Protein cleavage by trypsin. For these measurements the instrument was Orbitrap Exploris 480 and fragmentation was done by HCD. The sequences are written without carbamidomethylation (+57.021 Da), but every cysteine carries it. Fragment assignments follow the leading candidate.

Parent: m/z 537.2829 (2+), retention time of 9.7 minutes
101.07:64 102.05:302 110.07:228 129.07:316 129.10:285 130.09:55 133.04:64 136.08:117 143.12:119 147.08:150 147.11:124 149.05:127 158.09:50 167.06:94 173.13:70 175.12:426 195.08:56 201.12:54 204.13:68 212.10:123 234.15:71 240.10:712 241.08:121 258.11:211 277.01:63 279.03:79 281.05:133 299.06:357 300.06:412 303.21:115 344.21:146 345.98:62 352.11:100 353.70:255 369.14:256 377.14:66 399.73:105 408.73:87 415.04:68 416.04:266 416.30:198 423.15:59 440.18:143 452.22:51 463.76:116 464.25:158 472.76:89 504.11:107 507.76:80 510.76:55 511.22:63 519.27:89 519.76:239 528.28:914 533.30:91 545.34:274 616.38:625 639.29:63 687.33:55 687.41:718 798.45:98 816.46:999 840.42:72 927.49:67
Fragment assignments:
mz,ion
175.12,y1+ +R
303.21,y2+ +K
416.30,y3+ +L
545.34,y4+ +E
616.38,y5+ +A
687.41,y6+ +A
344.21,y6++
816.46,y7+ +E
408.73,y7++
472.76,y8++ +Q
258.11,b2+ +EQ
158.09,y1-NH3+
798.45,y7-H2O+
399.73,y7-H2O++
927.49,y8-NH3+
463.76,y8-H2O++
464.25,y8-NH3++
240.10,b2-H2O+
241.08,b2-NH3+
369.14,b3-H2O+
440.18,b4-H2O+
511.22,b5-H2O+
102.05,a1+
528.28,parent-H2O++
101.07,imm(Q)
First choice: EQEAAELKR (very high)
Theoretical neutral mass: 1072.5513 Da
Precursor error: -0.0 ppm
Intensity explained: 59%
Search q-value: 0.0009
Neutral mass: 1072.551 Da
Order not fixed by the main ion series: none